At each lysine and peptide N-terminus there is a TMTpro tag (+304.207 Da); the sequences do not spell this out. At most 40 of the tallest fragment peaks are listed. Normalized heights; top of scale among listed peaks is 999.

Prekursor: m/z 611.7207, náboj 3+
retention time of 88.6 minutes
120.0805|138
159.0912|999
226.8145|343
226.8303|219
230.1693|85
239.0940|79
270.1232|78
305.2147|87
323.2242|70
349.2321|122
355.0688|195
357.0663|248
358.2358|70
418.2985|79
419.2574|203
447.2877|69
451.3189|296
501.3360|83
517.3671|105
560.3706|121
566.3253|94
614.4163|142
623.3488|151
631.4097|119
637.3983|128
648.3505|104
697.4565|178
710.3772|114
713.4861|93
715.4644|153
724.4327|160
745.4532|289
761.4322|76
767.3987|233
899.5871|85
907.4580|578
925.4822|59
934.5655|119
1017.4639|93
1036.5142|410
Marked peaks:
mz,ion
451.3189,y1 +K
637.3983,y2 +W
724.4327,y3 +S
419.2574,y4++ +L
934.5655,y5 +P
501.3360,b2 +PV
614.4163,b3 +I
715.4644,b4 +T
899.5871,b6 +IA
697.4565,b4-H2O
159.0912,immonium W
305.2147,cleaved tag
Suggested sequence: PVITIAPLSWK, firm, 99%
Mass error: -1.0 ppm | Bonds covered: 8 of 10 | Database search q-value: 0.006 | Peptide ends: one end was not made by the enzyme

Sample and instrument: Digested with trypsin. MS instrument: Orbitrap Fusion Lumos.